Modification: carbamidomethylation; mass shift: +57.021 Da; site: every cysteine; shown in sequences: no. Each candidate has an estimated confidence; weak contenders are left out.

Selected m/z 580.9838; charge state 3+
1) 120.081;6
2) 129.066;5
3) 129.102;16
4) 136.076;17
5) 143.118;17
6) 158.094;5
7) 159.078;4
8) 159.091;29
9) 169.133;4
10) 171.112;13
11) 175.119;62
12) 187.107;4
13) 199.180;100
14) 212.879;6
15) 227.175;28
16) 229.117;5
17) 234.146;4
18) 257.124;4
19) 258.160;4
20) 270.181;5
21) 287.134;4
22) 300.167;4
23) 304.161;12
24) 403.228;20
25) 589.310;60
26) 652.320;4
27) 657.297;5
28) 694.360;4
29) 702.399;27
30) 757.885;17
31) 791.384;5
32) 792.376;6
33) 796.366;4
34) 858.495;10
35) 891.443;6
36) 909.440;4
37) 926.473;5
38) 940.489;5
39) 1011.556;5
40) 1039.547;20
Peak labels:
y1-NH3: 158.094
imm W: 159.091
y1: 175.119
a2: 199.180
b2: 227.175
internal VE: 229.117
internal QQ: 257.124
internal GVI: 270.181
y2-NH3: 287.134
y2: 304.161
y3: 403.228
y4: 589.310
y5: 702.399
y12^2: 757.885
y7: 858.495
b8: 940.489
a9: 1011.556
b9: 1039.547
Proposed peptide: LLQQERDGVIWVER - almost certain, 99%
Modified residues: none
Elemental formula: C77H125N23O23
Calculated monoisotopic mass: 1739.9319 Da
Error: -1.3 ppm
Intensity explained: 74%
Cleavages seen: 8 of 13
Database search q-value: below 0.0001
Residues whose order the peaks leave open: Q3-D7

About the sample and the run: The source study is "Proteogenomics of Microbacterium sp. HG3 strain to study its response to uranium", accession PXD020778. In terms of species, the sample is from Microbacterium sp. Digestion: trypsin. The instrument was Q Exactive HF.